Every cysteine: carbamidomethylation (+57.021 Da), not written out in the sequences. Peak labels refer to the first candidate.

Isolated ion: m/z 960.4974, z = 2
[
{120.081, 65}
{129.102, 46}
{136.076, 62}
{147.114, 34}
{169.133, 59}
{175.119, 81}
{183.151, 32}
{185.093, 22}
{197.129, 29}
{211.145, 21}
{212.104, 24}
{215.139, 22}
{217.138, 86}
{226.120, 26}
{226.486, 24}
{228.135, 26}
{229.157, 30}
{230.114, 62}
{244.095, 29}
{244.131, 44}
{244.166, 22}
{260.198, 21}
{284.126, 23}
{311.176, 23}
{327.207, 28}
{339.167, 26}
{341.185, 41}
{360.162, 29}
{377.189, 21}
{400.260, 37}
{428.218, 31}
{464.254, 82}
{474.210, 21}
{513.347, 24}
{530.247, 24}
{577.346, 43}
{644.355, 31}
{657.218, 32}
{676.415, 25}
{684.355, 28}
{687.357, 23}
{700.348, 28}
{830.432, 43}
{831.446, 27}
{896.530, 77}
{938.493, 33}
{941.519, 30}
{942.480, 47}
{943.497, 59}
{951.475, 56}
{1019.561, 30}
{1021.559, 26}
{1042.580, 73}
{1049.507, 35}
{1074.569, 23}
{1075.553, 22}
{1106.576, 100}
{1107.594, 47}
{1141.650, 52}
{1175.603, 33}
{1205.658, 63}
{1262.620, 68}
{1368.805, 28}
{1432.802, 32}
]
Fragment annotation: y1 +K 147.11, y2 +I 260.20, y4 +GM[Oxidation] 464.25, y5 +I 577.35, y6 +V 676.42, y9 +DDI 1019.56, y10 +S 1106.58, y11 +V 1205.66, y14 +GGL 1432.80, b3 +IMD 360.16, y1-H2O 129.10, y4-CH4SO 400.26, y5-CH4SO 513.35, a2 217.14, p-H2O²⁺ 951.48, internal GGL 228.14, internal GGLV 327.21
Assignment: IMDQGGLVSDDIVIGM[Oxidation]IK
Posterior probability: 0.99
Alternatives: none found
Modified residues: oxidation on M16; Monoisotopic mass: 1918.9744 Da; Precursor error: +3.1 ppm; Matched intensity: 31%; Bond coverage: 10 of 17; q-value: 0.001; Source protein: Adenylate kinase (ADK1, A0ABP0CF88); Residues: 93-110; Order taken from the database: I1-D3, G5-L7, D10-I12, G15-M16

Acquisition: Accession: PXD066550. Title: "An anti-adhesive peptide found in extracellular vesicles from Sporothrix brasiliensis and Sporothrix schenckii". Species sampled: Sporothrix sp. Peptides were generated by digestion with trypsin. Fragment spectra were generated by HCD and measured on Orbitrap Exploris 480.